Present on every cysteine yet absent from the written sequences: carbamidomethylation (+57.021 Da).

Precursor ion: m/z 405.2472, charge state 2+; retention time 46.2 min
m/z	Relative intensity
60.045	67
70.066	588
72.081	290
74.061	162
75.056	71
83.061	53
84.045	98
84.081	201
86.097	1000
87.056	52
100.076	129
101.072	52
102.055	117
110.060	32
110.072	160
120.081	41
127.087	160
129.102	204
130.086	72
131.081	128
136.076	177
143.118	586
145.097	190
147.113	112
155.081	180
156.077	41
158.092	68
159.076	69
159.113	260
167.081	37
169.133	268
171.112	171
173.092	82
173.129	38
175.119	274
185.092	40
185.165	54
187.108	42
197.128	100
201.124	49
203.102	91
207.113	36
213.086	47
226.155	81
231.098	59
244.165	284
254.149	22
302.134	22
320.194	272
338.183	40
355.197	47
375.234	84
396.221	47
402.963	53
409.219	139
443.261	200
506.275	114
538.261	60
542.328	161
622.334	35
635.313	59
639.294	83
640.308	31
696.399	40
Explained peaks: imm. L/I 86.10, imm. P 70.07, a2 143.12, imm. V 72.08, y2 244.17, y6^2 320.19, internal PV-28 169.13, y1-18 129.10, imm. K-17 84.08, y4 443.26, internal GP 155.08, b2 171.11, y5 542.33, internal GP-28 127.09, y1 147.11, internal PV 197.13, imm. Q-17 84.05, y2-18 226.16, y1-17 130.09, imm. Q 101.07, internal PVAQ 396.22, y3-17 355.20, y7 696.40, internal GPV 254.15
Candidate: LGPVAQPK, probability 0.99
Mods: none | Formula: C37H64N10O10 | Theoretical neutral mass: 808.4807 Da | Mass error: -1.0 ppm | Bond coverage: 6 of 7 | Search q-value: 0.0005 | Protein: Peptidase A1 domain-containing protein (LOC100819698, C6TC36) | Protein positions: 257-264
Probably mixed in: ATEMSIR, charge 2, m/z 404.20; its peaks: b2 173.09, y1 175.12, b3 302.13, y3 375.23, y4 506.28, y5 635.31

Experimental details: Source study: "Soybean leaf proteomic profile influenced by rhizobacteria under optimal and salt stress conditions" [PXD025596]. The sample was prepared from Glycine max. Conditions of this sample: material: leaf; setting: growth chamber, vermiculite; time: 28 days after planting. The enzyme used for digestion was trypsin. MS instrument: Q Exactive HF.